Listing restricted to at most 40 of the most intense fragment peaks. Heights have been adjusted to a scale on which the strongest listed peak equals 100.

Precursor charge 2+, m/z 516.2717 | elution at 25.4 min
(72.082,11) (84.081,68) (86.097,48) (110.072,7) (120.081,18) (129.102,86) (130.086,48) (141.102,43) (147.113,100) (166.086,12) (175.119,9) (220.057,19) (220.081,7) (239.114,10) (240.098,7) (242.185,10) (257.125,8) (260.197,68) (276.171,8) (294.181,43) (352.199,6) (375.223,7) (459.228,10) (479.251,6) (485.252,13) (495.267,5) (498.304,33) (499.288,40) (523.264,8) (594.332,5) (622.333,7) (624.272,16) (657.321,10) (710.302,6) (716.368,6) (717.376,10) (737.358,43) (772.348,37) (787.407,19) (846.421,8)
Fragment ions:
147.113	y1 +K
260.197	y2 +L
375.223	y3 +D
717.376	y6 +NLD
846.421	y7 +E
657.321	b5
772.348	b6 +D
129.102	y1-H2O
130.086	y1-NH3
242.185	y2-H2O
84.081	immonium K-NH3
86.097	immonium L/I
Sequence: K[Carbamidomethyl]ENLDDLK
Assignment confidence: moderate, 75%
Also possible: [Carbamidomethyl]-KENLDDLK (very low, 10%)
Precursor neutral mass: 1030.529 Da

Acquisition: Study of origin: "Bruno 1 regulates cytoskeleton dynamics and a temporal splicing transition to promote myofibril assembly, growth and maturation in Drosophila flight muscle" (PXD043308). The sample was sourced from Drosophila melanogaster. Dissected flight muscle (30 flies per sample) processed with iST kit (trypsin); peptides separated on 25 cm C18 nanoLC column, 100 min gradient; Q Exactive HF, data-dependent top-10 acquisition, label-free. Recorded for this sample: material: flight muscle. The peptides result from digestion with trypsin. For these measurements the instrument was Q Exactive HF and fragmentation was done by HCD.